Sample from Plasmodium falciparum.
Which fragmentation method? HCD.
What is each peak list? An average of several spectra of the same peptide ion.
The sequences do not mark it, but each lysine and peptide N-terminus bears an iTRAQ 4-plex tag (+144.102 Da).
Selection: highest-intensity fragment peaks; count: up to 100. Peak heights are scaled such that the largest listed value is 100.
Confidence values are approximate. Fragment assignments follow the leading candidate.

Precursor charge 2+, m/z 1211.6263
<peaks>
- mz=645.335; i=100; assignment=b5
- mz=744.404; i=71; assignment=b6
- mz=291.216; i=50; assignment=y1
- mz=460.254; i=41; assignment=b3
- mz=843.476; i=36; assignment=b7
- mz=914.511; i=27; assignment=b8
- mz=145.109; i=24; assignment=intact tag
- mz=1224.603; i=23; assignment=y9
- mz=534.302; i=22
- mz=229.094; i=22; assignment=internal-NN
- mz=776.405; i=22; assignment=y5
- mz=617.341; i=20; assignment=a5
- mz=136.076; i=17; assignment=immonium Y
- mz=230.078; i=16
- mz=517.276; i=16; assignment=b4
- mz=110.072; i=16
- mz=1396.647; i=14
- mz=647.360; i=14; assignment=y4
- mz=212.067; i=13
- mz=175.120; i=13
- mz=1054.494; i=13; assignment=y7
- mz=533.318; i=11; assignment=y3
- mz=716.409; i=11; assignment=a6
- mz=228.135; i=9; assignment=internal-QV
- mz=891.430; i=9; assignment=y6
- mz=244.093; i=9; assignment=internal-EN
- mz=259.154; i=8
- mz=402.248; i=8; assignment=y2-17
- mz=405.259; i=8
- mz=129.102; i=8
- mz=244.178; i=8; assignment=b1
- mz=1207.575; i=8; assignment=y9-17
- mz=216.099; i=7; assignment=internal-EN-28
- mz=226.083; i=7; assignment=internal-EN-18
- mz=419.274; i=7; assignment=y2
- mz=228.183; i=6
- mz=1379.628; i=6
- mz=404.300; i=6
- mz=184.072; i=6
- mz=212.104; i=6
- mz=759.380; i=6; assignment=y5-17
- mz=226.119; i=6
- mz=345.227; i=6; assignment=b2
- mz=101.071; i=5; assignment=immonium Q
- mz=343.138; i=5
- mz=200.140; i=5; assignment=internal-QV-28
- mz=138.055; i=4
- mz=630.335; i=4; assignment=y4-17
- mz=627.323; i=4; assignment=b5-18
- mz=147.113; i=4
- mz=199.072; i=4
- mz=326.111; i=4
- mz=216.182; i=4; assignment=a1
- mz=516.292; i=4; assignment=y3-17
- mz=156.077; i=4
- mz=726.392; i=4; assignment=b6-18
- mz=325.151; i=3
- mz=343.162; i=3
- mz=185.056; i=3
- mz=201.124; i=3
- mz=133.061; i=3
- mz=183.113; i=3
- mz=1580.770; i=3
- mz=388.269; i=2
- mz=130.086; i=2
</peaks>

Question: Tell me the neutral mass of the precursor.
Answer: 2421.238 Da, the result of (m/z minus 1.00728) times 2.

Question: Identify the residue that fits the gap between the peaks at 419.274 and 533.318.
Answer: The separation is 114.044, consistent with asparagine (N) at residue mass 114.043.

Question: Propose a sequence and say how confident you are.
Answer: VTDGQVVAIGNGIYDENNQK
ID confidence: very high, 99%

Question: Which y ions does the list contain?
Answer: y1, y2, y3, y4, y5, y6, y7 and y9.